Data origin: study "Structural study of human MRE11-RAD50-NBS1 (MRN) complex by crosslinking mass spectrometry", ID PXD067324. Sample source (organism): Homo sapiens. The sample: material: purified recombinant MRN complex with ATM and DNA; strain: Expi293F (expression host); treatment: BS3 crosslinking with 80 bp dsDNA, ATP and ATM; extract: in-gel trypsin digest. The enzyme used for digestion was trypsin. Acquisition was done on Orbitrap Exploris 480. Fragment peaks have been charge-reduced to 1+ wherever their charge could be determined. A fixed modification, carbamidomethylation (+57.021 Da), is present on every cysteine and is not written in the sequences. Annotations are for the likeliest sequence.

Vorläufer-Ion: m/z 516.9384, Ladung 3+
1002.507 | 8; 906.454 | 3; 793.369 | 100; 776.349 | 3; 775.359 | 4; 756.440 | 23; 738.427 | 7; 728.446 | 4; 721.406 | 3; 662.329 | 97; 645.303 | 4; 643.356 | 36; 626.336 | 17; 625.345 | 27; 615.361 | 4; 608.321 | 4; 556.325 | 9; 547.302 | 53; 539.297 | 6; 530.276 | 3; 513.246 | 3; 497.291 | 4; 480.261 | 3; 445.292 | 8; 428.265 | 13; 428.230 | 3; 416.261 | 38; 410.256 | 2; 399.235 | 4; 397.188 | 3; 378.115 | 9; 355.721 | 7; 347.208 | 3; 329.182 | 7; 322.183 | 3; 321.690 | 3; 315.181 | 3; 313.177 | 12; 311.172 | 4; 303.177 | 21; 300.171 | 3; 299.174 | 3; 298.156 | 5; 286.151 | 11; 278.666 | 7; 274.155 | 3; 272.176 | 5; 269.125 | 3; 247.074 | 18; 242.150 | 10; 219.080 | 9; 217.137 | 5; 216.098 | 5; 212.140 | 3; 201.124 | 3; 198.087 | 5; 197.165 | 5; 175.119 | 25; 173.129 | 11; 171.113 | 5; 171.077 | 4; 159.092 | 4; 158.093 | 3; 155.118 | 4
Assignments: b2^2 = 158.093 | imm W = 159.092 | int(SI-CO) = 173.129 | y1 = 175.119 | int(QS-H2O) = 198.087 | int(SI) = 201.124 | int(QS) = 216.098 | int(MD-CO) = 219.080 | int(IQ) = 242.150 | int(MD) = 247.074 | int(WI-CO) = 272.176 | y4^2 = 274.155 | b4^2 = 278.666 | y2-NH3 = 286.151 | b2-NH3 = 298.156 | int(WI) = 300.171 | y2 = 303.177 | int(IQS-H2O) = 311.172 | b5-H2O^2 = 313.177 | b2 = 315.181 | b5^2 = 322.183 | int(IQS) = 329.182 | int(MDM) = 378.115 | y6^2 = 397.188 | y3-NH3 = 399.235 | b3-H2O = 410.256 | y3 = 416.261 | int(WIQ) = 428.230 | b3 = 428.265 | y4-NH3 = 530.276 | b4-NH3 = 539.297 | y4 = 547.302 | b4 = 556.325 | a5 = 615.361 | b5-H2O = 625.345 | b5-NH3 = 626.336 | b5 = 643.356 | y5-NH3 = 645.303 | y5 = 662.329 | a6 = 728.446 | b6-H2O = 738.427 | b6 = 756.440 | y6-H2O = 775.359 | y6-NH3 = 776.349 | y6 = 793.369 | y7 = 906.454 | b8 = 1002.507
Ranked matches:
1. KWIQSIMDMLQR	0.99
Share of listed intensity explained: 91%
Cleavages seen: 10 of 11
Species: Homo sapiens
Neutral mass: 1547.793 Da